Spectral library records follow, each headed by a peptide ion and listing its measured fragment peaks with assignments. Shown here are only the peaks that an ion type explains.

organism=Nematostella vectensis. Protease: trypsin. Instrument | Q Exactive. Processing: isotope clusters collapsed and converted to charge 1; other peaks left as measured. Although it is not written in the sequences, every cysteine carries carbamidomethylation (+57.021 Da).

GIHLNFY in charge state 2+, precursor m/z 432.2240
86.097 999 imm L/I
87.056 80 imm N
110.072 397 imm H
120.081 884 imm F
136.076 934 imm Y
143.118 157 a2
171.113 74 b2
182.081 719 y1
251.150 96 int(IH)
262.119 139 int(NF)
290.160 85 b3-18
308.170 192 b3
329.148 68 y2
421.255 114 b4
535.299 186 b5
654.373 214 a6
682.367 65 b6
How sure: highly likely, 95%

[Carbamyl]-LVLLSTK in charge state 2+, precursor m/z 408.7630
72.081 286 imm V
84.081 56 imm K-17
86.097 999 imm L/I
129.102 831 a1
130.086 65 y1-17
147.113 135 y1
157.097 618 b1
185.165 365 int(VL-28)
199.180 36 int(LL-28)
213.160 170 int(VL)
227.175 41 int(LL)
228.170 34 a2
230.150 25 y2-18
248.160 112 y2
256.165 165 b2
317.181 25 y3-18
326.244 21 int(VLL)
335.192 252 y3
369.250 26 b3
430.264 21 y4-18
448.276 215 y4
561.361 541 y5
660.428 190 y6
How sure: highly likely, 90%

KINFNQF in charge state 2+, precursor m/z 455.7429
84.045 282 imm Q-17
84.081 458 imm K-17
86.097 318 imm L/I
87.056 146 imm N
101.071 221 imm Q
101.107 59 a1
120.081 999 imm F
166.086 424 y1
214.191 33 a2
224.174 54 b2-18
228.135 54 int(IN)
234.123 82 int(NF-28)
242.187 65 b2
243.108 52 int(NQ)
262.118 160 int(NF)
276.133 104 y2-18
277.118 165 y2-17
300.661 34 b5-17^2
309.174 60 b5^2
339.202 119 b3-17
356.229 137 b3
376.161 30 int(NFN)
503.298 72 b4
600.312 63 b5-17
How sure: almost certain, 99%

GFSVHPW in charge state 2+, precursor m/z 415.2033
70.066 144 imm P
72.081 69 imm V
110.072 230 imm H
120.081 862 imm F
159.092 28 imm W
177.102 999 a2
205.097 172 b2
235.120 42 int(HP)
237.135 24 int(VH)
302.149 378 y2
306.155 180 int(SVH-18)
324.166 343 int(SVH)
406.195 11 p-18^2
421.198 52 y3-18
439.208 34 y3
625.309 129 b6
How sure: highly likely, 90%